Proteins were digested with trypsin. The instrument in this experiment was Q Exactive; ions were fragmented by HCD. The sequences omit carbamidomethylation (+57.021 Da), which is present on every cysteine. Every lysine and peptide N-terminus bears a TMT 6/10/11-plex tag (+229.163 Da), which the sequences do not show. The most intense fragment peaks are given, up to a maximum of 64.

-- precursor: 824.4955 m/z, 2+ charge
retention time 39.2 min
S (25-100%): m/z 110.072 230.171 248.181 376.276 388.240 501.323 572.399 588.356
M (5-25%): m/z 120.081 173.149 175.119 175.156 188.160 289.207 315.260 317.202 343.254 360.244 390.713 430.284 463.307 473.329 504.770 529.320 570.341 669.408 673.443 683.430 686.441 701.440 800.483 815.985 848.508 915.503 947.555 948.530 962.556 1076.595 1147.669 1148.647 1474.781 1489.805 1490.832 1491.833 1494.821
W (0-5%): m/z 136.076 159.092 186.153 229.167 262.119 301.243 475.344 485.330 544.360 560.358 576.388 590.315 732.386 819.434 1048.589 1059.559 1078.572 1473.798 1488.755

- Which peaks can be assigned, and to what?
  cleaved tag: 230.171
y3: 572.399
y1: 376.276
b4: 588.356
b2: 388.240
b3: 501.323
b8: 1076.595
b5: 701.440
a3: 473.329
b1: 317.202
b6: 848.508
y5: 800.483
b7: 962.556
y6: 947.555
y4: 686.441
y8: 1147.669
imm F: 120.081
a2: 360.244
precursor-NH3²⁺: 815.985
b5-H2O: 683.430
b4-H2O: 570.341
a1: 289.207
a5: 673.443
y4-NH3: 669.408
y2: 475.344
a4: 560.358
b8-NH3: 1059.559
internal FN: 262.119

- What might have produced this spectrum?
  SAISLFNNPVK
Match probability: 99%